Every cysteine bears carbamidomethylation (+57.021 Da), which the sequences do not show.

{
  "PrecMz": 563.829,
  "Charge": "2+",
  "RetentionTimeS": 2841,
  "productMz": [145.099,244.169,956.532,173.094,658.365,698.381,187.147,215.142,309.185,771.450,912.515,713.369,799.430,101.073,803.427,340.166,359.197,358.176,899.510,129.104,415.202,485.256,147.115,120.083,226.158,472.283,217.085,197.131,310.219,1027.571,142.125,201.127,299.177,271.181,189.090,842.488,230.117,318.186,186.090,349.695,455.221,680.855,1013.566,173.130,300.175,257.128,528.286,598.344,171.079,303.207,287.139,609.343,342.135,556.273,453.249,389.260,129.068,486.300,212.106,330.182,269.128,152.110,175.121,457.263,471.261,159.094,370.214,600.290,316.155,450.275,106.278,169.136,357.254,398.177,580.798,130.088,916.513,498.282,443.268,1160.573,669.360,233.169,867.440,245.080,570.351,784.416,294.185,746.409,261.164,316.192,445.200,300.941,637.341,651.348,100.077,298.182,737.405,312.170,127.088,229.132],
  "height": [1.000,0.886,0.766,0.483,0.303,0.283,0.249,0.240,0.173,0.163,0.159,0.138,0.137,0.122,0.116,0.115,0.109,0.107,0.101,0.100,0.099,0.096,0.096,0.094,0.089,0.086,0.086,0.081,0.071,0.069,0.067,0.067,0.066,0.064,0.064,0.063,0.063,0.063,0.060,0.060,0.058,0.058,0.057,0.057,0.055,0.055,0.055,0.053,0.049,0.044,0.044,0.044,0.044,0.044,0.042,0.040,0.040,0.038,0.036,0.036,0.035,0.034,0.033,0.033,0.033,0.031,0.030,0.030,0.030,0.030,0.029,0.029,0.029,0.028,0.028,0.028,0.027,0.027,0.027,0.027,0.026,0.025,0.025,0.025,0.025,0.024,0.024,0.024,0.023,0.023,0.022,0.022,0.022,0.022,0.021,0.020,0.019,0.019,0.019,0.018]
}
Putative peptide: LTLTPDELPK
Assignment confidence: secure, 99%
Other possibilities: nothing close
Modified residues: none
Chemical formula: C51H87N11O17
Calculated monoisotopic mass: 1125.6281 Da
Intensity explained: 30%
Cleavages seen: 8 of 9
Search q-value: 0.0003
Protein match: GNAT family N-acetyltransferase (RAK27_01375, A0AAW9JYM9)
Position in protein: 135-144
Order not shown by the fragments: P5-D6
Interpreted peaks:
y1-H2O: 129.104
y1-NH3: 130.088
y1: 147.115
a2: 187.147
b2-H2O: 197.131
b2: 215.142
y2-H2O: 226.158
y2: 244.169
internal-TLT-H2O: 298.182
b3-H2O: 310.219
internal-TLT: 316.192
internal-PDE: 342.135
y6^2+: 349.695
y3: 357.254
internal-PDEL: 455.221
y4: 486.300
y9-H2O^2+: 498.282
y6: 698.381
y7: 799.430
y8: 912.515
y9: 1013.566
Likely also present: TAGGAIWLDPK (2+), giving b2 173.094, b3 230.117, b4 287.139, b5 358.176, y3 359.197, b6 471.261, y4 472.283, y5 658.365, y6 771.450, y7 842.488, y8 899.510, y9 956.532, y10 1027.571

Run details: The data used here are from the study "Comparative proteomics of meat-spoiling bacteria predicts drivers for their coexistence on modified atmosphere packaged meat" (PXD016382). Recorded for this sample: material: bacterial cells; medium: meat simulation medium; time: exponential growth phase. Proteins were cut into peptides with trypsin. Peptides were fragmented with HCD and the spectra were recorded on Q Exactive HF-X.